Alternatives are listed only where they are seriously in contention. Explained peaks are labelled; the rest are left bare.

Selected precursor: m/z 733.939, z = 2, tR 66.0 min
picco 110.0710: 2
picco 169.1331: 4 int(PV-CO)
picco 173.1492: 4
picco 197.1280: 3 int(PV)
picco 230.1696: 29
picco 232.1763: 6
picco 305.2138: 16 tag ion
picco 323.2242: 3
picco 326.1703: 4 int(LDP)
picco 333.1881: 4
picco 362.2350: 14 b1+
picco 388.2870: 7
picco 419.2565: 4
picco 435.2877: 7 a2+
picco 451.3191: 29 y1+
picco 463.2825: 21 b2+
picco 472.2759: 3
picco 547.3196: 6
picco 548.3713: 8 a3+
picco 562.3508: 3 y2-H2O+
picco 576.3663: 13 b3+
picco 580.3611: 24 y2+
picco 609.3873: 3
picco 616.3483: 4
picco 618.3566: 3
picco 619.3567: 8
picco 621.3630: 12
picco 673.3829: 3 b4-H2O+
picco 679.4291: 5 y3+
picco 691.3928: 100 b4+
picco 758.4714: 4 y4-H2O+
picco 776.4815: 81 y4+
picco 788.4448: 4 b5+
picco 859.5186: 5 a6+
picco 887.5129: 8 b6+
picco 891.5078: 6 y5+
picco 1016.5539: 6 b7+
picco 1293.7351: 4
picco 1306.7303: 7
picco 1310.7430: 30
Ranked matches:
1. [+304.2071]-GTLDPVEK[+304.2071] (prob. 0.99)
Molecular formula: C53[13C]14H113N11[15N]4O20; Bonds covered: 7 of 7; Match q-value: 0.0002; Protein: Heat shock cognate 71 kDa protein (Hspa8, P63017); Observed mass: 1465.863 Da

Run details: Derived from Mus musculus. Sample details: material: chondrocytes; extract: total protein (unenriched); fraction: 01. Proteolytic enzyme: trypsin. Mass spectrometer used: Orbitrap Fusion Lumos.